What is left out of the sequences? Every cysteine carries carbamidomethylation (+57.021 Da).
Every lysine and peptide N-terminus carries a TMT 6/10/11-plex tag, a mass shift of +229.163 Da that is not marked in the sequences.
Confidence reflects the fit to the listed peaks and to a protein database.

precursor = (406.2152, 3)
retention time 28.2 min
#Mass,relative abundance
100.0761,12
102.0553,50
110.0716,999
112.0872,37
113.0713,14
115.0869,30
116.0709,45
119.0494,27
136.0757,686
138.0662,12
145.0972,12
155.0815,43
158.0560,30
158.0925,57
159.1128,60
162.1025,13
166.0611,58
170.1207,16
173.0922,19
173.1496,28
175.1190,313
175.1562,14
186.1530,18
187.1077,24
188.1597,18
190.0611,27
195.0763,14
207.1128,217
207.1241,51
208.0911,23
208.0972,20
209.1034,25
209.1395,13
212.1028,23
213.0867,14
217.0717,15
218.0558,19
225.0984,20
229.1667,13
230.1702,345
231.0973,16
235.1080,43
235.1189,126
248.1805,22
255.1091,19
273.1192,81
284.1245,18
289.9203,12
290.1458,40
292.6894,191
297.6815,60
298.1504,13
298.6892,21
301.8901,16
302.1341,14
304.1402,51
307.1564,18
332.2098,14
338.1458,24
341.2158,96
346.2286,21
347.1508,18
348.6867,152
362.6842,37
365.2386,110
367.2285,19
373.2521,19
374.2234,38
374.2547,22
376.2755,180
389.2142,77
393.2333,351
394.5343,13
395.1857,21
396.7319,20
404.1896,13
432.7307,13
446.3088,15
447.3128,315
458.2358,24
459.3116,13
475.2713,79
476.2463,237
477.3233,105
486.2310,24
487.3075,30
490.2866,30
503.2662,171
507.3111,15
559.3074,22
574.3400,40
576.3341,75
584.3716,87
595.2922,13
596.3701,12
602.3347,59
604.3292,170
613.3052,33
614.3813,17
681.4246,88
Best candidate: YPNHSVDR - 0.99
PTMs: only the fixed ones | Formula: C50[13C]4H82N15[15N]O16 | Calculated mass: 1215.6199 Da | Explained intensity: 55% | Cleavages seen: 7 of 7 | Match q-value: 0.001 | Protein: Scaffold attachment factor B1 (Safb, D3YXK2) | Protein positions: 779-786 | Species: Mus musculus | Order not shown by the fragments: none
Annotation: 110.0716 = imm H | 136.0757 = imm Y | 393.2333 = b1 | 230.1702 = whole tag | 175.1190 = y1 | 476.2463 = y4 | 604.3292 = b3 | 365.2386 = a1 | 273.1192 = y2-NH3 | 389.2142 = y3 | 576.3341 = a3 | 159.1128 = internal SV-CO | 158.0925 = y1-NH3 | 290.1458 = y2 | 112.0872 = imm R-NH3 | 362.6842 = b4-NH3++ | 613.3052 = y5 | 490.2866 = b2 | 187.1077 = internal SV | 458.2358 = y4-H2O | 212.1028 = internal PN | 225.0984 = internal HS | 307.1564 = y5++ | 284.1245 = internal SVD-H2O | 302.1341 = internal SVD | 404.1896 = y7-NH3++ | 298.1504 = y5-H2O++ | 595.2922 = y5-H2O

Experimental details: The biological material was derived from Mus musculus. Conditions of this sample: material: heart; mixed conditions: sexes and strains or genotypes in one TMT set; fraction: 3. The peptides result from digestion with trypsin. Setup: Q Exactive HF, HCD.